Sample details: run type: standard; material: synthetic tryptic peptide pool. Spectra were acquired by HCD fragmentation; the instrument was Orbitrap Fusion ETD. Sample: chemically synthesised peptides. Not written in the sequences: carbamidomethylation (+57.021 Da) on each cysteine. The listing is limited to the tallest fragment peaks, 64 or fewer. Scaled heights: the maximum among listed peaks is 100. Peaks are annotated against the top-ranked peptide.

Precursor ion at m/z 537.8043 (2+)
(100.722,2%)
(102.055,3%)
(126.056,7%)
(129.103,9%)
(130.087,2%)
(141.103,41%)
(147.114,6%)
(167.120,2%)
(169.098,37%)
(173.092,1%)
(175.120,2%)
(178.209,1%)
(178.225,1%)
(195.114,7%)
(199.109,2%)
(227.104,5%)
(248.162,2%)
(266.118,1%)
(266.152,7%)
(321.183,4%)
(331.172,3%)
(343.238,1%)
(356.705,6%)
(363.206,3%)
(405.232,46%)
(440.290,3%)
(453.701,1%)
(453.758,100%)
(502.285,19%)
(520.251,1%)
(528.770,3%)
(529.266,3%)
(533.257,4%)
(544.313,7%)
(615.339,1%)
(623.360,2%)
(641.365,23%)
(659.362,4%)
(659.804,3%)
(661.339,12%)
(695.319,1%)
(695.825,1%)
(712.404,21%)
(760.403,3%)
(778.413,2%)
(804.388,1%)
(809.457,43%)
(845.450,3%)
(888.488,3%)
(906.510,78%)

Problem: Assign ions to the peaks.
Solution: 129.10: y1-H2O | 130.09: y1-NH3 | 141.10: a2 | 147.11: y1 | 167.12: internal PP-CO | 169.10: b2 | 173.09: internal AT | 195.11: internal PP | 248.16: y2 | 266.15: b3 | 321.18: y6^2 | 356.71: y7^2 | 363.21: b4 | 405.23: y8^2 | 453.76: y9^2 | 502.29: y10^2 | 544.31: y5 | 623.36: y6-H2O | 641.37: y6 | 712.40: y7 | 809.46: y8 | 906.51: y9

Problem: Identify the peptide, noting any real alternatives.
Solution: APPPAPPQATK
Confidence: 0.99

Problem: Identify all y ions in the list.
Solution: y1, y2, y5, y6, y7, y8, y9 and y10.

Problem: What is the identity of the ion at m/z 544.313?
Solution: mz=544.313; ion=y5; description=the last 5 residues (PQATK), charge 1+